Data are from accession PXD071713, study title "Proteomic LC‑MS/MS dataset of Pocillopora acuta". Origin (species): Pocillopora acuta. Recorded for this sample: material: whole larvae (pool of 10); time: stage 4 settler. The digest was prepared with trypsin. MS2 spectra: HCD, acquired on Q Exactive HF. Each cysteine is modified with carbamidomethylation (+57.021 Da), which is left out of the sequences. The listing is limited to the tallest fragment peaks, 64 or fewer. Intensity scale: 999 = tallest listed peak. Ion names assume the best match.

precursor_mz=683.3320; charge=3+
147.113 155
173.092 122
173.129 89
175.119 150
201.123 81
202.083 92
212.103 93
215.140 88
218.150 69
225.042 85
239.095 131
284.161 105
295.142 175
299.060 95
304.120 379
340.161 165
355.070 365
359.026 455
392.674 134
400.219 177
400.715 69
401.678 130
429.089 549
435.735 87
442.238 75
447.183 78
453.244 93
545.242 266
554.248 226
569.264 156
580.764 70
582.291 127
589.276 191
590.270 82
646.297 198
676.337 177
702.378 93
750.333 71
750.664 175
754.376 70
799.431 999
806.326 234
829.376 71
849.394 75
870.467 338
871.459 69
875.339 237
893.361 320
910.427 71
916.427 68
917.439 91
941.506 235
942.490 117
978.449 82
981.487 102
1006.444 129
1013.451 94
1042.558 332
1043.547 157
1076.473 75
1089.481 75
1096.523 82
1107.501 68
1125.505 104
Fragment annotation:
147.113 y1
173.092 internal-TA
201.123 y2-NH3
212.103 internal-PN
215.140 internal-IT
218.150 y2
295.142 b5 2+
340.161 internal-PNQ
400.219 y7 2+
435.735 y8 2+
442.238 b4
447.183 b8 2+
453.244 internal-PNQI
545.242 b10-H2O 2+
554.248 b10 2+
580.764 b11-H2O 2+
582.291 internal-PNQIE
589.276 b5
646.297 b6
702.378 y6
799.431 y7
806.326 b7
870.467 y8
893.361 b8
941.506 y9
978.449 a9
1006.444 b9
1042.558 y10
1089.481 b10-H2O
1107.501 b10
Leading candidate: RGDLM(ox)GCSITAAPNQIEAK
Match probability: 99%
Other possibilities: -
PTMs: oxidation on M5; Share of listed intensity explained: 52%; Backbone bonds with an ion: 12 of 18; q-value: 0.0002; Measured neutral mass: 2046.974 Da; Order not fixed by the main ion series: R1-L4, N14-E17